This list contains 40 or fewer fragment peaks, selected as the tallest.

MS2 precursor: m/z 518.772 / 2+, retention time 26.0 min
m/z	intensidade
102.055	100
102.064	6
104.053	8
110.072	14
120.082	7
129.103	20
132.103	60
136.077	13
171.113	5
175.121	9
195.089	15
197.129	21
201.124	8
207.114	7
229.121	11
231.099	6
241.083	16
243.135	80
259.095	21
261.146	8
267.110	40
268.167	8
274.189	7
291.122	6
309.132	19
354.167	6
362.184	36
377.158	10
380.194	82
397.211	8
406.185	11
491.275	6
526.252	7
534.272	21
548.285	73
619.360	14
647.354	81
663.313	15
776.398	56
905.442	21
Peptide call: HEIPAVEEL 0.99
Formula: C46H73N11O16 | Monoisotopic mass: 1035.5237 Da | Matched intensity: 79% | Bond coverage: 6 of 8 | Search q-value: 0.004 | Protein match: Dissimilatory sulfite reductase alpha subunit (SAMN02745219_00872, A0A1M6D9M2) | Precursor neutral mass: 1035.529 Da
Assignments:
imm(E) 102.06
imm(H) 110.07
y(1) 132.10
internal-AV 171.11
internal-VE-CO 201.12
internal-VE 229.12
internal-EE-CO 231.10
internal-EE-H2O 241.08
y(2)-H2O 243.14
internal-EE 259.10
y(2) 261.15
b(2) 267.11
internal-PAV 268.17
b(3)-H2O 362.18
b(3) 380.19
internal-PAVE 397.21
internal-PAVEE 526.25
b(5) 548.29
a(6) 619.36
b(6) 647.35
b(7) 776.40
b(8) 905.44

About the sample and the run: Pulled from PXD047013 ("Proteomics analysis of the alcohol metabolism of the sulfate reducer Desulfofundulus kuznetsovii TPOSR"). Sampled organism(s): Desulfofundulus sp. TPOSR. Conditions of this sample: strain: TPOSR (DSM 110707); genome: GCF_011393055.1; material: cells; treatment: methanol (20 mM) as electron donor; time: mid-exponential phase. The digesting enzyme was trypsin. Acquired on Orbitrap Exploris 480 with HCD.